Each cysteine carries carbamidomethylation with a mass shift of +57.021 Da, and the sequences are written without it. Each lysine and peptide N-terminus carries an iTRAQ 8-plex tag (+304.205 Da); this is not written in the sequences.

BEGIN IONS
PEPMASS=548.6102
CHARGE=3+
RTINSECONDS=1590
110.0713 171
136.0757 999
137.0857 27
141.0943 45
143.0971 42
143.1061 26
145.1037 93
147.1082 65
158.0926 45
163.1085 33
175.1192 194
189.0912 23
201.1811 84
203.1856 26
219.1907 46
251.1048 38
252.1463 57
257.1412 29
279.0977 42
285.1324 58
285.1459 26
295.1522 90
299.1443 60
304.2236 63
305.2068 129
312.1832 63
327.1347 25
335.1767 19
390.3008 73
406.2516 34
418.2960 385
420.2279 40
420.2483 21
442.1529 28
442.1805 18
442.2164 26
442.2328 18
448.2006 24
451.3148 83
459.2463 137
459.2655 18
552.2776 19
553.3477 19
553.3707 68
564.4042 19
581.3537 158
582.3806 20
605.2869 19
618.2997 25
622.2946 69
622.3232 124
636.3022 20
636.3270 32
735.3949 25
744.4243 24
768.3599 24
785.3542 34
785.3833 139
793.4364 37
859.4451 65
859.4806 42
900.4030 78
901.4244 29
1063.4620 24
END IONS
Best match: LYYDYYFHR
Confidence in the match: very high, 99%
Modifications: only the fixed ones; Molecular formula: C74[13C]7H106N17[15N]O19; Theoretical neutral mass: 1642.8087 Da; Share of listed intensity explained: 65%; Cleavages seen: 7 of 8; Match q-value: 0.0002; Measured neutral mass: 1642.809 Da
Ions assigned:
  136.0757 immonium Y
  418.2960 b1
  175.1192 y1
  110.0713 immonium H
  581.3537 b2
  785.3833 y5
  459.2463 y3
  295.1522 y2-NH3
  900.4030 y6
  390.3008 a1
  553.3707 a2
  859.4451 b4
  312.1832 y2
  285.1324 int FH
  158.0926 y1-NH3
  279.0977 int YD
  251.1048 int YD-CO
  257.1412 int FH-CO
  442.2164 y3-NH3
  327.1347 int YY
  1063.4620 y7
  768.3599 y5-NH3
  744.4243 b3
  448.2006 int YFH
  605.2869 y4-NH3

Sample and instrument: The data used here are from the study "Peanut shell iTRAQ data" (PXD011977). The sample originates from Arachis hypogaea. Sample conditions: run type: fraction series; material: shell; extract: high-pH reversed-phase peptide fraction; itraq channels: mixed treatment conditions. The sample was digested using trypsin. The measurements were made on TripleTOF 5600.